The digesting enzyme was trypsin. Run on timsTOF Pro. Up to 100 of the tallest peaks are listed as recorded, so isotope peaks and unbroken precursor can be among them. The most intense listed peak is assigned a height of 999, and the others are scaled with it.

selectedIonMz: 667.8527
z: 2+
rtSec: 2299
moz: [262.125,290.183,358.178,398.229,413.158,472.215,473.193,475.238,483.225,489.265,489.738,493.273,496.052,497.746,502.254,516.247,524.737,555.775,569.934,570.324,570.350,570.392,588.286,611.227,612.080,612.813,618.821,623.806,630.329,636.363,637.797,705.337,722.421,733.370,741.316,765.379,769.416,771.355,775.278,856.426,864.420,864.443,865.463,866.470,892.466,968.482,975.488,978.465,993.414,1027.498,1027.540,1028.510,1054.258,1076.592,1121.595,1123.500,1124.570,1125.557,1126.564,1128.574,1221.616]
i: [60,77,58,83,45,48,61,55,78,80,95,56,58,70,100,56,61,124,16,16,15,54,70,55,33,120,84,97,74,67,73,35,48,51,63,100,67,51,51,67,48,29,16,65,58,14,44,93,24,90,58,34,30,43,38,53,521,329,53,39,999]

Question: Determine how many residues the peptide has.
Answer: 11 residues long.

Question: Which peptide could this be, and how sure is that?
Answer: {"LPPYVFEEVNK": "99%"}

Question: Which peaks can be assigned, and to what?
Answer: y4 (489.265); y6 (765.379); y7 (864.443); y8 (1027.498); y9 (1124.570); y10 (1221.616); b5 (570.324); b8 (975.488); b3-H2O (290.183); int PPY (358.178); y8 isotope (1028.510)

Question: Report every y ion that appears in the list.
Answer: y4, y6, y7, y8, y9 and y10.